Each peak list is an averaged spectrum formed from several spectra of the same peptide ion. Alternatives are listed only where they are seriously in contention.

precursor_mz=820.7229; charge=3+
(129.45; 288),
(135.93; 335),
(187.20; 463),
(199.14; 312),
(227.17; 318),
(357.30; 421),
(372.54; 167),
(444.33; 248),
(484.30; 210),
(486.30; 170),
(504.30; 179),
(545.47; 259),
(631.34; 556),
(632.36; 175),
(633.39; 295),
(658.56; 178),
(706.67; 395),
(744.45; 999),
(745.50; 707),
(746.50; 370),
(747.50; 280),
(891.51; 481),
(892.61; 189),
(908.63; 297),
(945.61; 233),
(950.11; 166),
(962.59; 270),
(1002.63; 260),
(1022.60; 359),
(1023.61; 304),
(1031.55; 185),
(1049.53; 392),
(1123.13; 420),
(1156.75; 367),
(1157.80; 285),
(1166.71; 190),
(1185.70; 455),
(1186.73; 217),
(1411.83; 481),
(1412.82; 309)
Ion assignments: {"y3": 357.30, "y4": 444.33, "y5": 545.47, "y6": 658.56, "y8": 908.63, "y9": 1022.60, "y10": 1185.70, "y12": 1411.83, "y12++": 706.67, "b4": 484.30, "b5": 631.34, "b6": 744.45, "b7": 891.51, "b8": 962.59, "b9": 1049.53, "b9-H2O": 1031.55, "b5 isotope": 632.36, "b7 isotope": 892.61, "y10 isotope": 1186.73, "y12 isotope": 1412.82}
Likeliest peptide: HADC[+57.0215]FLFASPEYNYSITSPLK - very strong, 99%
Elemental formula: C113H162N26O34S; Monoisotopic mass: 2459.1467 Da; Cleavages seen: 13 of 20; Order taken from the database: H1-C4, P10-E11, Y14-S15, P19-K21

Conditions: Sampled organism(s): Zea mays. The fragmentation method was HCD. Low-resolution MS/MS; allow 0.5 m/z on fragment masses.